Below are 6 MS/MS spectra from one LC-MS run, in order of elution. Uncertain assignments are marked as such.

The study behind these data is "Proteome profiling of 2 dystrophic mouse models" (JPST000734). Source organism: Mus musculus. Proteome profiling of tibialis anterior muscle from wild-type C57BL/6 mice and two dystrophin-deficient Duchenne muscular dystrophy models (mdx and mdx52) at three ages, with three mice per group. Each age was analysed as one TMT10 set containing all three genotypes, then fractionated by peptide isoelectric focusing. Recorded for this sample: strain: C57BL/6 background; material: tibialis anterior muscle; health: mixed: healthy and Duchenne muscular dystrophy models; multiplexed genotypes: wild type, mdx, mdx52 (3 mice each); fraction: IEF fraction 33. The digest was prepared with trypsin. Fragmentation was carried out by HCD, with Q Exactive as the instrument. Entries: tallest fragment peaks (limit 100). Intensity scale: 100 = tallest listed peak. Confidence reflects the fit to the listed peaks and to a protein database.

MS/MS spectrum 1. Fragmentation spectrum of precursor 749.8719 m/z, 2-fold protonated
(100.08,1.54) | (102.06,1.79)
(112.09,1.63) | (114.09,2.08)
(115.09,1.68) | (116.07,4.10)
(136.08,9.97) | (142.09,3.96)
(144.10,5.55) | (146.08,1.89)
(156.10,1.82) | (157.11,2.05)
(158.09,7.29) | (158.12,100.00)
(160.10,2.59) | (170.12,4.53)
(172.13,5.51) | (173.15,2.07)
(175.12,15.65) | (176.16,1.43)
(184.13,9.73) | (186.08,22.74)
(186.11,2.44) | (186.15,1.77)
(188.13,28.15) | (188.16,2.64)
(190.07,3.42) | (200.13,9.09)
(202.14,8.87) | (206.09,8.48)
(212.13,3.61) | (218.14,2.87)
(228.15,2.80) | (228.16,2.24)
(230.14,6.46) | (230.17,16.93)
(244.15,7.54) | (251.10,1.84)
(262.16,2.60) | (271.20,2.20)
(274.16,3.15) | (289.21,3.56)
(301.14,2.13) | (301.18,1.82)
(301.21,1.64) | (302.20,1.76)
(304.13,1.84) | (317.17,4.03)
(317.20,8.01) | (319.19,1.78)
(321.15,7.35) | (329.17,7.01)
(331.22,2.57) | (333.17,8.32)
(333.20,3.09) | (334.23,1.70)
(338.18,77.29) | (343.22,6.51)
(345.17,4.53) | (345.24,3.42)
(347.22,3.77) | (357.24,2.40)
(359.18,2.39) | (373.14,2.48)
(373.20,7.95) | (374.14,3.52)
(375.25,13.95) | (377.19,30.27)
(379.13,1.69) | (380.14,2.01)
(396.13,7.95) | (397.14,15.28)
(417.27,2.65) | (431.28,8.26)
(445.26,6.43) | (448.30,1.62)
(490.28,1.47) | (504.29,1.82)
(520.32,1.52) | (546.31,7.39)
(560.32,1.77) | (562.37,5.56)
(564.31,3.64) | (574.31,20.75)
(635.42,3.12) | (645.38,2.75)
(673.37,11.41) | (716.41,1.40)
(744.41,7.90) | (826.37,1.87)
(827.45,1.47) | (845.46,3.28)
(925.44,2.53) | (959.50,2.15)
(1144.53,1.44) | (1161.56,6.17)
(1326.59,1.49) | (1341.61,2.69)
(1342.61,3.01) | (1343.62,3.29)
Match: [+229.1629]-SQEVATNSN[+0.9840]YR (firm)
PTMs: a TMT 6/10/11-plex tag on the N-terminus and deamidation on N9; Monoisotopic mass: 1497.7262 Da; Share of listed intensity explained: 34%; Bonds covered: 9 of 10; Order not fixed by the main ion series: S8-N9
Ion assignments:
m/z 102.06: immonium E
m/z 112.09: immonium R-NH3
m/z 136.08: immonium Y
m/z 157.11: y1-H2O+
m/z 158.09: y1-NH3+
m/z 175.12: y1+
m/z 230.17: tag ion
m/z 289.21: a1+
m/z 317.20: b1+
m/z 321.15: y2-NH3+
m/z 338.18: y2+
m/z 417.27: a2+
m/z 445.26: b2+
m/z 546.31: a3+
m/z 574.31: b3+
m/z 645.38: a4+
m/z 673.37: b4+
m/z 716.41: a5+
m/z 744.41: b5+
m/z 826.37: y7+
m/z 827.45: b6-H2O+
m/z 845.46: b6+
m/z 925.44: y8+
m/z 959.50: b7+
m/z 1144.53: b9-NH3+
m/z 1161.56: b9+

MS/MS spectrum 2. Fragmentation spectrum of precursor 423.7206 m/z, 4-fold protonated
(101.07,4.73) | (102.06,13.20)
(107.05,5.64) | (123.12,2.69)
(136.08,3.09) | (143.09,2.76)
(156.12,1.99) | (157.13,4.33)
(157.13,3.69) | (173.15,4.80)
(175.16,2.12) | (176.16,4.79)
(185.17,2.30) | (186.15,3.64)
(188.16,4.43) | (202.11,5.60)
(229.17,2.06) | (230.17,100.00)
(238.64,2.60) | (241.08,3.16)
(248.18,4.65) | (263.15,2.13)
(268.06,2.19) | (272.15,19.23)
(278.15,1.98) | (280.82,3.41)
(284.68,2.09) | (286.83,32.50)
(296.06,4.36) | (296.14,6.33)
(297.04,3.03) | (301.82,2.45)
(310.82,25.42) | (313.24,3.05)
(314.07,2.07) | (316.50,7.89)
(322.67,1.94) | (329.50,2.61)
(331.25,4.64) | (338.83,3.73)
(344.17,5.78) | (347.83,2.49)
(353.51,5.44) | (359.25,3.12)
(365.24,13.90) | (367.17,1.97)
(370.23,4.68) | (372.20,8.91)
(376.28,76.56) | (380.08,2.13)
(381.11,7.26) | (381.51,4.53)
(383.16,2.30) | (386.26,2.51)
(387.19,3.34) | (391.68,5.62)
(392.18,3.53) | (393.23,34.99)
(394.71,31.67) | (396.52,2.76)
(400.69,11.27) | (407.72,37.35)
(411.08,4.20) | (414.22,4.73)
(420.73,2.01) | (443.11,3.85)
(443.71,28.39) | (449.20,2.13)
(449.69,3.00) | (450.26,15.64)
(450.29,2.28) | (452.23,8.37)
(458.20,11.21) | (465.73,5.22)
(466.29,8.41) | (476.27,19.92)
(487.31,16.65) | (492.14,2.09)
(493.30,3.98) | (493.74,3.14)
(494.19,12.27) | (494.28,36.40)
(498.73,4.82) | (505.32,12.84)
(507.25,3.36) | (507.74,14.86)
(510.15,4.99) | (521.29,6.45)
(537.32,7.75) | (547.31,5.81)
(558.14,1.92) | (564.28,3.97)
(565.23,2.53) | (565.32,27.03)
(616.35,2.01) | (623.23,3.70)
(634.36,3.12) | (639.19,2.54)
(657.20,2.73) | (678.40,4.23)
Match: [+229.1629]-YTALVDQEEK[+229.1629] + a calcium ion in place of two protons (+37.947 Da) (site open) (good)
Ion assignments:
m/z 101.07: immonium Q
m/z 102.06: immonium E
m/z 136.08: immonium Y
m/z 230.17: tag ion
m/z 359.25: y1-NH3+
m/z 365.24: a1+
m/z 376.28: y1+
m/z 381.11: internal-VD[+37.9469]Q
m/z 393.23: b1+
m/z 411.08: internal-D[+37.9469]QE
m/z 449.20: y5-H2O++
m/z 449.69: y5-NH3++
m/z 458.20: y5++
m/z 466.29: a2+
m/z 476.27: b2-H2O+
m/z 487.31: y2-H2O+
m/z 494.19: internal-LVD[+37.9469]Q
m/z 494.28: b2+
m/z 498.73: y6-H2O++
m/z 505.32: y2+
m/z 507.74: y6++
m/z 510.15: internal-VD[+37.9469]QE
m/z 537.32: a3+
m/z 547.31: b3-H2O+
m/z 564.28: y7++
m/z 565.32: b3+
m/z 616.35: y3-H2O+
m/z 634.36: y3+
m/z 678.40: b4+

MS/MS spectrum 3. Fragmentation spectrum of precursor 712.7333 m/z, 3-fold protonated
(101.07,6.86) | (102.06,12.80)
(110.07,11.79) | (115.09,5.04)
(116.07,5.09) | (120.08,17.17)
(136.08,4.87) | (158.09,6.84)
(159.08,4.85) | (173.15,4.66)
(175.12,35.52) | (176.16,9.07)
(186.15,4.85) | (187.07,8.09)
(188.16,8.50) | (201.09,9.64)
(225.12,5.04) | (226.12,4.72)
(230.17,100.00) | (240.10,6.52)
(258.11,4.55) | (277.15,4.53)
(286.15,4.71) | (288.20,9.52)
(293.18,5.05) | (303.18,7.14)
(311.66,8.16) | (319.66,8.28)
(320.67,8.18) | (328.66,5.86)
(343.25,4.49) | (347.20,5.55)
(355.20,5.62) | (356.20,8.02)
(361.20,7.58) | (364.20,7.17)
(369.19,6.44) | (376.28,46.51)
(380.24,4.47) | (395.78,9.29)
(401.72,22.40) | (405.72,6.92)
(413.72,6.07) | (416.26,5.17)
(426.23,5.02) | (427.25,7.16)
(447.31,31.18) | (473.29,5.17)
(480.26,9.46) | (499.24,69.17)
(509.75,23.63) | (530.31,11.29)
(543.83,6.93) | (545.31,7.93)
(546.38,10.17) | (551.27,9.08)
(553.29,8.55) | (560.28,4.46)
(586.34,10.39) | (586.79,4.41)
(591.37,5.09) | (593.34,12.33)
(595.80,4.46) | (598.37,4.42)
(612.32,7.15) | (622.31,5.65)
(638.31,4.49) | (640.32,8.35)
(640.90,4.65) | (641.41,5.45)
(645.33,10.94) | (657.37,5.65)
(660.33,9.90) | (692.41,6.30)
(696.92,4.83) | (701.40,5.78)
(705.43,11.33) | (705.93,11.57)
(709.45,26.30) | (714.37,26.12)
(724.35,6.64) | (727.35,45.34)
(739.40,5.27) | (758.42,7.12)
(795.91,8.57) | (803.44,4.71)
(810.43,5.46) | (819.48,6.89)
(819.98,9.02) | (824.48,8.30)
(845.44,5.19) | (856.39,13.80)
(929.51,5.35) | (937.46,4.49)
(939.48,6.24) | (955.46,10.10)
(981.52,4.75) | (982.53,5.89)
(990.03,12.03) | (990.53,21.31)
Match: [+229.1629]-N[-17.0265]GDLDEVK[+229.1629]DYVAK[+229.1629] (fair)
Ion assignments:
m/z 102.06: immonium E
m/z 136.08: immonium Y
m/z 230.17: tag ion
m/z 376.28: y1+
m/z 447.31: y2+
m/z 499.24: b3+
m/z 546.38: y3+
m/z 591.37: y6++
m/z 612.32: b4+
m/z 640.90: y7++
m/z 641.41: y7++ 13C
m/z 701.40: internal-DEVK[+229.1629]
m/z 705.43: y8++
m/z 705.93: y8++ 13C
m/z 709.45: y4+
m/z 714.37: b9++
m/z 727.35: b5+
m/z 795.91: b10++
m/z 819.48: y10++
m/z 819.98: y10++ 13C
m/z 824.48: y5+
m/z 845.44: b11++
m/z 856.39: b6+
m/z 955.46: b7+

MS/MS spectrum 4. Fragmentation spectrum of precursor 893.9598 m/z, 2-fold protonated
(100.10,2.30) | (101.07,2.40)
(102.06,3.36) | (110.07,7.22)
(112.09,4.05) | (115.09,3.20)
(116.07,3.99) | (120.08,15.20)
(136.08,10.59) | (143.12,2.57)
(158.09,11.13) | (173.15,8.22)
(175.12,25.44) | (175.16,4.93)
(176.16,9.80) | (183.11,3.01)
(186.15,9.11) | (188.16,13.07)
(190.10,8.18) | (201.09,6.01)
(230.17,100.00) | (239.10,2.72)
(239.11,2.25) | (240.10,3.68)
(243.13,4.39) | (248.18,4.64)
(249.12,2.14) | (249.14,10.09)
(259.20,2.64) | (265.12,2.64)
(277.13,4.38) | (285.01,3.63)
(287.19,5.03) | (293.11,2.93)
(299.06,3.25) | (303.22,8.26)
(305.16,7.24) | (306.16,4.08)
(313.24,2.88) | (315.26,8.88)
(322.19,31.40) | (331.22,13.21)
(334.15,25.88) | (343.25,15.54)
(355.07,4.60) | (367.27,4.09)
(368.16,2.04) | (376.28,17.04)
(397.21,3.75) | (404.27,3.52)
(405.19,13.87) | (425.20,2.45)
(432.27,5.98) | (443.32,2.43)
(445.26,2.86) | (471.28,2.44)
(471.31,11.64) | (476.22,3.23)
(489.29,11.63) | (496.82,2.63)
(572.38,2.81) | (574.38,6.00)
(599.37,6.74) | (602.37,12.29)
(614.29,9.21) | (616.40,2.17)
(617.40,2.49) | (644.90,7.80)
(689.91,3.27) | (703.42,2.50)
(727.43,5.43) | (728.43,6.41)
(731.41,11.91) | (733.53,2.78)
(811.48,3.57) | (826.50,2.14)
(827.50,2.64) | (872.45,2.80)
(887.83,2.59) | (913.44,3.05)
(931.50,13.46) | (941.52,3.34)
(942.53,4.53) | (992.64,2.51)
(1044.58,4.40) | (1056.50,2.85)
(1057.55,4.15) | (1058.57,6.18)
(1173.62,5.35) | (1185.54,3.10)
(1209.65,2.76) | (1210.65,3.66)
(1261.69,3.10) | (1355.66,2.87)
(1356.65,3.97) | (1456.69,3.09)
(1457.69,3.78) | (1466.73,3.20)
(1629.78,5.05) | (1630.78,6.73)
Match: [+229.1629]-TTGLEE[+14.0157]GIEYEFR (good)
PTMs: a TMT 6/10/11-plex tag on the N-terminus and methylation on E6; Monoisotopic mass: 1785.8988 Da; Share of listed intensity explained: 48%; Bonds covered: 11 of 12; Order not fixed by the main ion series: Y10-E11
Ion assignments:
m/z 102.06: immonium E
m/z 112.09: immonium R-NH3
m/z 120.08: immonium F
m/z 136.08: immonium Y
m/z 158.09: y1-NH3+
m/z 175.12: y1+
m/z 230.17: tag ion
m/z 303.22: a1+
m/z 305.16: y2-NH3+
m/z 322.19: y2+
m/z 331.22: b1+
m/z 404.27: a2+
m/z 432.27: b2+
m/z 471.28: b3-H2O+
m/z 489.29: b3+
m/z 574.38: a4+
m/z 602.37: b4+
m/z 614.29: y4+
m/z 703.42: a5+
m/z 731.41: b5+
m/z 913.44: y7+
m/z 931.50: b7+
m/z 1044.58: b8+
m/z 1056.50: y8+
m/z 1173.62: b9+
m/z 1185.54: y9+
m/z 1355.66: y11+
m/z 1356.65: y11+ 13C
m/z 1456.69: y12+
m/z 1457.69: y12+ 13C

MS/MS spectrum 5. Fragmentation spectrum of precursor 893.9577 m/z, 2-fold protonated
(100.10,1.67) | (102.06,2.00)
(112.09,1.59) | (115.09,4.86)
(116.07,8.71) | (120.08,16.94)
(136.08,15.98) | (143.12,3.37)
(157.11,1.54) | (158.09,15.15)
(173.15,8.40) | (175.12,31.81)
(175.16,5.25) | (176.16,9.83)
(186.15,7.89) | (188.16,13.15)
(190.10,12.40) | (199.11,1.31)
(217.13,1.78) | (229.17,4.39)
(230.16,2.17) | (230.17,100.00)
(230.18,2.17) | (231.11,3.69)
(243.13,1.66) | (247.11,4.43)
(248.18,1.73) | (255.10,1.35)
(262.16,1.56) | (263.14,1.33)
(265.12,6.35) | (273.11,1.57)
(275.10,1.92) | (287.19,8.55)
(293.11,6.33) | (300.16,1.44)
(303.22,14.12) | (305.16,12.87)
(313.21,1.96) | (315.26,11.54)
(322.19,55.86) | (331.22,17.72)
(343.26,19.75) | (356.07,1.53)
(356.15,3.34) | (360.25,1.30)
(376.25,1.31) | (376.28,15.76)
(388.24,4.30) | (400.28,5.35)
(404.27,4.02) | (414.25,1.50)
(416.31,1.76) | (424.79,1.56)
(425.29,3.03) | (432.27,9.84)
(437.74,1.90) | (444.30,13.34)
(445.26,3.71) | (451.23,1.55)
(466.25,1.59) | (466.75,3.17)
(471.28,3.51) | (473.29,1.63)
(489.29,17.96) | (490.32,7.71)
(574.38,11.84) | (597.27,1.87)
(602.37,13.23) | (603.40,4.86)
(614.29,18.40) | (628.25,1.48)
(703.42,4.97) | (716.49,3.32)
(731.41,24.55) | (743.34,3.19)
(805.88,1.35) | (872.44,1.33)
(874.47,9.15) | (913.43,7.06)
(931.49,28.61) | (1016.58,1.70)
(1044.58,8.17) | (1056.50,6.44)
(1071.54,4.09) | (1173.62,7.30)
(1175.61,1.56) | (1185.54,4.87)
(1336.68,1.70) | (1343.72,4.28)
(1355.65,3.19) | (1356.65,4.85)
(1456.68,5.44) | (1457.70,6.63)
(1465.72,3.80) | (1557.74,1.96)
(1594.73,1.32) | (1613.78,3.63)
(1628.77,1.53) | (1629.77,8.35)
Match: not identified

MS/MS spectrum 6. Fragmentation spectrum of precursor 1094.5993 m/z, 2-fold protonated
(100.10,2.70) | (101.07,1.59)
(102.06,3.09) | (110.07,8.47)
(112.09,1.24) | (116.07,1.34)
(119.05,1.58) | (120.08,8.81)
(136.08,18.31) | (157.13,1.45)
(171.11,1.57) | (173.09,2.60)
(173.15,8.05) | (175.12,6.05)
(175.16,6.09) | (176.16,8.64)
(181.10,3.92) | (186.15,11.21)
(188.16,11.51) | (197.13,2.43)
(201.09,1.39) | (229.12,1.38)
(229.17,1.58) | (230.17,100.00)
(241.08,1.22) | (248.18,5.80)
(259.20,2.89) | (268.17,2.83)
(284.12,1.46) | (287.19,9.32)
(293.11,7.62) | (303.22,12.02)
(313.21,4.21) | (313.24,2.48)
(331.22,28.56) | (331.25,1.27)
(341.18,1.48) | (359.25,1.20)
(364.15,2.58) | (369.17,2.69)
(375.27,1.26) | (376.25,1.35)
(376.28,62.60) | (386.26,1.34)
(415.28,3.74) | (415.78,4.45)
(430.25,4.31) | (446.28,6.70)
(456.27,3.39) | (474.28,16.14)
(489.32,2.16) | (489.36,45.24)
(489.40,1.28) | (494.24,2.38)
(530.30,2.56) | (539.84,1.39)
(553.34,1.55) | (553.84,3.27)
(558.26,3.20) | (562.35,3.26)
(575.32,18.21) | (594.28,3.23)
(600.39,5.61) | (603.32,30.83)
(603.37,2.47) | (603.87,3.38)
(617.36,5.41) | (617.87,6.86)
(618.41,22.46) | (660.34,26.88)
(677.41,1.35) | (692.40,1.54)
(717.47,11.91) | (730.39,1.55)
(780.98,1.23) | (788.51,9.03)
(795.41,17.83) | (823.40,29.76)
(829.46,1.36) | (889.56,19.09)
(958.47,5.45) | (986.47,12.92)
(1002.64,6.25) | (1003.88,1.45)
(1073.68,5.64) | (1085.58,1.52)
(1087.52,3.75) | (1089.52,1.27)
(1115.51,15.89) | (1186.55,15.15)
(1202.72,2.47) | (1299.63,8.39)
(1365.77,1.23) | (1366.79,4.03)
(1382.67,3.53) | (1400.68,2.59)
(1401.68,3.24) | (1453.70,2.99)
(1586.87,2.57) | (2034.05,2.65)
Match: [+229.1629]-TE[+14.0157]EGYYEAITAVELK[+229.1629] (good)
PTMs: a TMT 6/10/11-plex tag on the N-terminus, methylation on E2 and a TMT 6/10/11-plex tag on K15; Monoisotopic mass: 2187.1717 Da; Share of listed intensity explained: 75%; Bonds covered: 14 of 14; Order not fixed by the main ion series: none
Ion assignments:
m/z 102.06: immonium E
m/z 136.08: immonium Y
m/z 171.11: internal-AV
m/z 173.09: internal-TA
m/z 201.09: internal-EA
m/z 229.12: internal-VE
m/z 230.17: tag ion
m/z 293.11: internal-YE
m/z 303.22: a1+
m/z 331.22: b1+
m/z 359.25: y1-NH3+
m/z 364.15: internal-YEA
m/z 376.28: y1+
m/z 446.28: a2+
m/z 456.27: b2-H2O+
m/z 474.28: b2+
m/z 489.36: y2+
m/z 575.32: a3+
m/z 600.39: y3-H2O+
m/z 603.32: b3+
m/z 618.41: y3+
m/z 660.34: b4+
m/z 717.47: y4+
m/z 788.51: y5+
m/z 795.41: a5+
m/z 823.40: b5+
m/z 889.56: y6+
m/z 958.47: a6+
m/z 986.47: b6+
m/z 1002.64: y7+
m/z 1073.68: y8+
m/z 1085.58: precursor-H2O++
m/z 1087.52: a7+
m/z 1115.51: b7+
m/z 1186.55: b8+
m/z 1202.72: y9+
m/z 1299.63: b9+
m/z 1365.77: y10+
m/z 1382.67: b10-H2O+
m/z 1400.68: b10+
m/z 1401.68: b10+ 13C
m/z 1453.70: b11-H2O+